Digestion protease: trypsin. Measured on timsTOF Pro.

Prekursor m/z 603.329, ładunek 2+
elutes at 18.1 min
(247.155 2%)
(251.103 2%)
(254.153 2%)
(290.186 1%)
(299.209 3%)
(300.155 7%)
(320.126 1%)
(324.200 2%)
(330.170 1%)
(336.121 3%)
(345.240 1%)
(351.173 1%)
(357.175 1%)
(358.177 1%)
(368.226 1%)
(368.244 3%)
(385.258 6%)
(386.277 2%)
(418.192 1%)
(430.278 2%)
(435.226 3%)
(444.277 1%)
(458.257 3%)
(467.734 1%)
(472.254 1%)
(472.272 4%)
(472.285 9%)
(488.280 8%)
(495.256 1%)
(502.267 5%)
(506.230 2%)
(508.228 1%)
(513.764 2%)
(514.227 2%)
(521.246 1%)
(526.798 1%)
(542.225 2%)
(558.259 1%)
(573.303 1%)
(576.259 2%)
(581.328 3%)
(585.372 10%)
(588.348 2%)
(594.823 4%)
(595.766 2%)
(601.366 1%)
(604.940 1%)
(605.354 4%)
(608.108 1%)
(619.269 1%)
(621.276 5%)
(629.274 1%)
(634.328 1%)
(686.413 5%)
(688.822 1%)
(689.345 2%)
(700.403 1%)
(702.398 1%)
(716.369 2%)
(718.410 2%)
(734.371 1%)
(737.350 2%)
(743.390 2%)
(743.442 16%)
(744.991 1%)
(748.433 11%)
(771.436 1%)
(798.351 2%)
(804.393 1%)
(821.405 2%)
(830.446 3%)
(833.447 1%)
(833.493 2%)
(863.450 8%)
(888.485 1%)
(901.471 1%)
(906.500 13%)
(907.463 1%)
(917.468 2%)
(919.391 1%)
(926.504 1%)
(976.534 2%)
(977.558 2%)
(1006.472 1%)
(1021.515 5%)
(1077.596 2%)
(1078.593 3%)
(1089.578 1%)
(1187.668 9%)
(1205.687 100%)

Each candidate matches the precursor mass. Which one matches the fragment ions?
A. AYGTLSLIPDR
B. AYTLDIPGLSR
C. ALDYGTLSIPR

Which one? C, ALDYGTLSIPR. Matching b and y ions: 1 for A, 0 for B and 11 for C.

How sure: very high
Fragment annotation: {"y3": 385.258, "y4": 472.285, "y5": 585.372, "y6": 686.413, "y7": 743.442, "y8": 906.500, "y9": 1021.515, "b3": 300.155, "b6": 621.276, "b7": 734.371, "b8": 821.405, "y3-NH3": 368.226, "y8-H2O": 888.485, "y9-H2O(2+)": 502.267, "b7-H2O": 716.369, "parent-NH3(2+)": 594.823, "internal-DYG": 336.121, "internal-YGTL": 435.226}
Likely also present: KTLDFILEAR/2 at m/z 603.35, with b4 458.257, y4 488.280, y5 601.366, b6 718.410, y6 748.433, y9 1077.596